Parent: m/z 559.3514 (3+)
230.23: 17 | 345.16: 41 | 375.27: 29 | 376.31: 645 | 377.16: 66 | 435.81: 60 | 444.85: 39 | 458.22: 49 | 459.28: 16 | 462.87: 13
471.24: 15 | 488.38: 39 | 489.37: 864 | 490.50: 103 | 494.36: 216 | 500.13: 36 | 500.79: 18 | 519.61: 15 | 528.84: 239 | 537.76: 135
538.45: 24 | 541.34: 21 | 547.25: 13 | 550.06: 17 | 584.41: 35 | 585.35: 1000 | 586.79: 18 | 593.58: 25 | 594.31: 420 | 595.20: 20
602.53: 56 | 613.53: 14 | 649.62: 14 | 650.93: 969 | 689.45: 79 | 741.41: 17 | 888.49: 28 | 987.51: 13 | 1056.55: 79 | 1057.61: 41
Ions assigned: 345.16 (b_1), 376.31 (y_1), 377.16 (y_1+i), 435.81 (b_6-H2O²⁺), 444.85 (b_6²⁺), 458.22 (b_2), 459.28 (b_2+i), 489.37 (y_2), 490.50 (y_2+i), 494.36 (b_7²⁺), 528.84 (b_8-H2O²⁺), 537.76 (b_8²⁺), 584.41 (y_3-H2O), 585.35 (b_9-H2O²⁺), 594.31 (b_9²⁺), 602.53 (y_3), 650.93 (b_10²⁺), 689.45 (y_4), 741.41 (b_5), 888.49 (b_6), 1056.55 (b_8-H2O), 1057.61 (b_8-H2O+i)
Possible sequences:
#1 [TMT6plex]-DLVPSFVSILK[TMT6plex] [0.99]
Mods: a TMT 6/10/11-plex tag on the N-terminus and a TMT 6/10/11-plex tag on K11; Elemental formula: C74[13C]8H136N14[15N]2O20; Calculated monoisotopic mass: 1675.0326 Da; Share of listed intensity explained: 93%; Backbone bonds with an ion: 8 of 10; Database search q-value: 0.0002; Source protein: AP-4 complex subunit epsilon (PAPYR_6593, A0ABQ8ULY5); Residues: 333-343; Organism: Paratrimastix pyriformis; Stretches of unproven order: V3-S5

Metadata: The sample was obtained from Paratrimastix pyriformis. Conditions of this sample: material: cells; tmt channels: differential centrifugation subcellular fractions (LOPIT). The digest was prepared with trypsin. Fragmentation by CID; spectra measured on Orbitrap Fusion. Low-resolution MS/MS; allow 0.5 m/z on fragment masses.